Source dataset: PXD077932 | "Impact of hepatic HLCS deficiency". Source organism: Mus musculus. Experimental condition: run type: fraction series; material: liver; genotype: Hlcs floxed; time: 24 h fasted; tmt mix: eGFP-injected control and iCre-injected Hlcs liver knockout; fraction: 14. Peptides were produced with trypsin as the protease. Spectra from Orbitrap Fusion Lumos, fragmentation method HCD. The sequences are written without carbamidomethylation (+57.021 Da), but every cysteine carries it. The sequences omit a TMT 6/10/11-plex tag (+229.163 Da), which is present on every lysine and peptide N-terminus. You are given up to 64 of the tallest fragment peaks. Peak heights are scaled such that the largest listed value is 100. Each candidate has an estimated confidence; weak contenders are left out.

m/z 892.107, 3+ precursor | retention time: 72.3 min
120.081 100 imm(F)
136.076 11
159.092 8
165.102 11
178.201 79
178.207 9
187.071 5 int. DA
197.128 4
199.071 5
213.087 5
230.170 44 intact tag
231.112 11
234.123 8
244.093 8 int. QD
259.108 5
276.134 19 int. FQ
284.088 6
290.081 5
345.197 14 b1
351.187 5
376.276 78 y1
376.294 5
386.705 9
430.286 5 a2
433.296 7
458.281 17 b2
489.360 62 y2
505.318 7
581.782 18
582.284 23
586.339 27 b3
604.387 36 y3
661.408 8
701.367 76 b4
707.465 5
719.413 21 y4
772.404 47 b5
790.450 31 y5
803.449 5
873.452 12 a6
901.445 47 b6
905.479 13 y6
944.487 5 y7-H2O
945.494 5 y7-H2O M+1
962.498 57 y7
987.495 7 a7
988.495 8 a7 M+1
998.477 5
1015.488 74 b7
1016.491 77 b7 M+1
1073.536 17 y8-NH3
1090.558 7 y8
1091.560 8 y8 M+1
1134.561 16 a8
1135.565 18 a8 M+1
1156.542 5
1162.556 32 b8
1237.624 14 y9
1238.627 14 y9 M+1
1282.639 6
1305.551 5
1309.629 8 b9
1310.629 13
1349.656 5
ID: DLQDAENFFQFQGDADDLK, 99%
Mods: only the fixed ones; Elemental formula: C113[13C]8H178N26[15N]2O40; Theoretical neutral mass: 2673.2964 Da; Share of listed intensity explained: 78%; Backbone bonds with an ion: 18 of 18; Source protein: Spectrin beta chain, erythrocytic (Sptb, P15508); Taxon: Mus musculus; Order taken from the database: none